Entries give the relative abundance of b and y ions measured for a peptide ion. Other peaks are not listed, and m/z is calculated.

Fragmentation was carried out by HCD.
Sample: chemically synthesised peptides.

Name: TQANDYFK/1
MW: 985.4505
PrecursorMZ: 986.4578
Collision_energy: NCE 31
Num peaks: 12
147.1128 8 y1
230.1135 46 b2
294.1812 34 y2
301.1506 15 b3
415.1936 15 b4
457.2445 100 y3
530.2205 62 b5
572.2715 45 y4
686.3144 56 y5
693.2839 47 b6
757.3515 100 y6
840.3522 30 b7

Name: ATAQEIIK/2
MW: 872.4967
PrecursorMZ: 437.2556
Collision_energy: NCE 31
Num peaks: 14
147.1128 50 y1
173.0921 41 b2
260.1969 22 y2
315.6947 3 y5++
351.2133 7 y6++
372.1878 2 b4
373.2809 7 y3
401.7371 16 y7++
501.2303 1 b5
502.3235 16 y4
630.3821 32 y5
701.4192 100 y6
727.3985 3 b7
802.4669 16 y7

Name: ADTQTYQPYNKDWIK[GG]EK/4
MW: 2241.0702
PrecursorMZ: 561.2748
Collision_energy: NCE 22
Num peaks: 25
187.0713 11 b2
288.1190 4 b3
409.2320 1 y5++
416.1776 2 b4
478.9174 15 y10+++
517.2253 8 b5
518.2933 4 y3
521.6036 1 y11+++
575.9580 3 y12+++
587.8144 3 y8++
609.6406 9 y13+++
631.3774 3 y4
652.3268 6 y14+++
669.3461 4 y9++
686.0093 13 y15+++
699.3289 1 b16+++
713.3177 2 b12++
717.8724 100 y10++
724.3516 2 y16+++
781.9017 7 y11++
808.3472 2 b7
817.4567 1 y5
863.4334 3 y12++
913.9572 11 y13++
932.4836 2 y6

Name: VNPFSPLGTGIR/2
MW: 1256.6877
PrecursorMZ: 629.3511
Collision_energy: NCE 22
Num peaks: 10
214.1186 12 b2
458.2398 2 b4
503.2936 1 y5
522.7955 100 y10++
545.2719 2 b5
579.8170 5 y11++
713.4304 10 y7
800.4625 7 y8
947.5309 2 y9
1044.5836 12 y10

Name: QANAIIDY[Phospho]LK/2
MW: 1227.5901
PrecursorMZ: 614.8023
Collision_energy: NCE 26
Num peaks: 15
147.1128 5 y1
200.1030 17 b2
260.1969 4 y2
314.1459 6 b3
385.1830 9 b4
498.2671 5 b5
503.2265 11 y3
515.2545 2 y8++
611.3511 1 b6
618.2535 39 y4
731.3375 100 y5
844.4216 41 y6
915.4587 17 y7
1029.5016 29 y8
1100.5387 5 y9

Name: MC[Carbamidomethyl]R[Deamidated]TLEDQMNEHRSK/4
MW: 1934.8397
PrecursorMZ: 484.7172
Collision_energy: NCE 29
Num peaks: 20
147.1128 2 y1
234.1448 2 y2
264.1561 2 y4++
275.6093 2 b4++
292.0784 16 b2
385.6988 10 y6++
390.2459 10 y3
449.1635 8 b3
451.2191 28 y7++
515.2484 33 y8++
527.3049 13 y4
550.2112 34 b4
572.7618 94 y9++
637.2831 100 y10++
656.3475 5 y5
663.2953 3 b5
693.8251 9 y11++
744.3490 7 y12++
770.3904 13 y6
901.4308 10 y7